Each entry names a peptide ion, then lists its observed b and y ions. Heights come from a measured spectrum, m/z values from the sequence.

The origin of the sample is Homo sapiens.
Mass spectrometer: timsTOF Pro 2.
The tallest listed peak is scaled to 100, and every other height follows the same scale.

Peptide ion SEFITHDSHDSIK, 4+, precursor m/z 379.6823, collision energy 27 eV
347.23 81 y3
462.26 58 y4
520.24 100 y9²⁺
599.31 65 y5
801.37 82 y7
938.43 79 y8

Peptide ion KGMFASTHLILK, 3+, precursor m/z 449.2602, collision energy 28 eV
362.74 84 y6²⁺
373.28 56 y3
430.71 23 b8²⁺
441.77 100 y8²⁺
464.23 68 b4
486.36 49 y4
487.25 31 b9²⁺
535.27 71 b5
543.79 75 b10²⁺
600.33 64 b11²⁺
609.34 47 y11²⁺
622.30 62 b6
623.42 59 y5
723.35 39 b7
724.47 5 y6
811.50 49 y7
860.41 45 b8
882.54 47 y8

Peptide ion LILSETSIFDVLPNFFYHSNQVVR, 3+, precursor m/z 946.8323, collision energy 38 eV
427.29 64 b4
556.33 36 b5
615.36 69 y5
702.39 45 y6
744.41 46 b7
754.38 100 y12²⁺
810.92 92 y13²⁺
991.50 93 y16²⁺
1004.57 51 b9
1142.08 34 y19²⁺
1250.12 50 y21²⁺
1306.66 76 y22²⁺

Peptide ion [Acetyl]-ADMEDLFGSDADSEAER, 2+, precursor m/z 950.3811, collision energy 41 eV
604.19 93 b5
706.30 96 y6
717.28 31 b6
777.34 76 y7
892.36 100 y8
1036.42 87 y10
1183.49 41 y11

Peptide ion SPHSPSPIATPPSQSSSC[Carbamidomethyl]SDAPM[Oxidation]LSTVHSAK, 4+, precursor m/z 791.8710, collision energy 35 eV
322.15 83 b3
345.66 51 b7²⁺
402.21 48 b8²⁺
409.18 33 b4
437.72 34 b9²⁺
442.24 28 y4
488.25 61 b10²⁺
536.77 33 b11²⁺
543.78 41 y10²⁺
579.30 41 y11²⁺
593.27 37 b6
628.82 61 b13²⁺
692.85 43 b14²⁺
729.39 35 y7
736.36 29 b15²⁺
760.35 44 y14²⁺
803.40 35 b8
842.47 53 y8
874.44 76 b9
954.92 88 y18²⁺
975.49 100 b10
1046.97 48 y20²⁺
1086.56 31 y10
1088.48 51 b22²⁺
1095.49 35 y21²⁺
1146.02 57 y22²⁺
1157.60 28 y11
1181.54 47 y23²⁺

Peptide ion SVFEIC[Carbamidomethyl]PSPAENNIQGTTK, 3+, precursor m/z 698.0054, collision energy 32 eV
406.23 100 y4
438.23 69 y8²⁺
463.22 61 b4
534.29 93 y5
576.30 55 b5
586.80 90 y11²⁺
630.31 31 y12²⁺
647.37 19 y6
678.84 52 y13²⁺
736.33 39 b6
758.86 47 y14²⁺
761.42 52 y7
815.40 48 y15²⁺
875.46 19 y8
920.42 18 b8
953.45 35 y17²⁺
1004.50 46 y9
1075.54 29 y10
1172.59 24 y11
1217.55 16 b11
1259.62 23 y12

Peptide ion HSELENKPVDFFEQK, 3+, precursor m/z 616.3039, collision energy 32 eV
354.14 87 b3
404.21 51 y3
505.25 69 y8²⁺
551.28 49 y4
569.30 100 y9²⁺
575.28 37 b10²⁺
596.27 46 b5
710.31 49 b6
747.39 48 y12²⁺
786.87 54 b13²⁺
813.38 23 y6
838.41 31 b7
855.42 79 y14²⁺
912.45 88 y7
1009.50 48 y8

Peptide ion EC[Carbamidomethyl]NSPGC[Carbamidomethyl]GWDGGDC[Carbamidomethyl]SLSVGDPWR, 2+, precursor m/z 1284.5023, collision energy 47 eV
458.25 35 y3
573.28 58 y4
630.30 57 y5
729.37 23 y6
816.40 44 y7
1048.36 82 b9
1163.39 100 b10
1405.62 28 y13

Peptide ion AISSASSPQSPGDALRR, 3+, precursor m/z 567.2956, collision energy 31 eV
272.16 38 b3
515.34 32 y4
517.26 18 b6
548.80 34 y10²⁺
592.31 62 y11²⁺
635.83 75 y12²⁺
671.35 30 y13²⁺
714.86 29 y14²⁺
758.38 100 y15²⁺
763.38 24 b16²⁺
784.44 27 y7
814.92 30 y16²⁺
829.41 17 b9
871.47 29 y8
1096.59 19 y10

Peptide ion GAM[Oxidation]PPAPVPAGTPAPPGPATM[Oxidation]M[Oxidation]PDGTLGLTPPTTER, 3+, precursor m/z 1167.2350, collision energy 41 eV
276.10 7 b3
304.16 14 y2
405.21 10 y3
506.26 13 y4
541.24 12 b6
542.80 18 y10²⁺
603.31 15 y5
638.30 8 b7
700.36 100 y6
727.88 13 y14²⁺
737.37 54 b8
801.40 25 y15²⁺
801.41 35 y7
874.91 14 y16²⁺
905.45 9 b10
914.49 10 y8
925.44 11 y17²⁺
962.48 8 b11
971.52 5 y9
1009.48 12 y19²⁺
1063.52 13 b12
1084.60 17 y10
1086.52 12 y21²⁺
1135.05 24 y22²⁺
1170.56 8 y23²⁺
1185.65 7 y11
1219.09 15 y24²⁺
1231.61 30 b14
1242.67 5 y12
1298.13 8 y26²⁺
1328.67 10 b15
1382.17 9 y28²⁺
1454.75 12 y14
1480.23 9 y30²⁺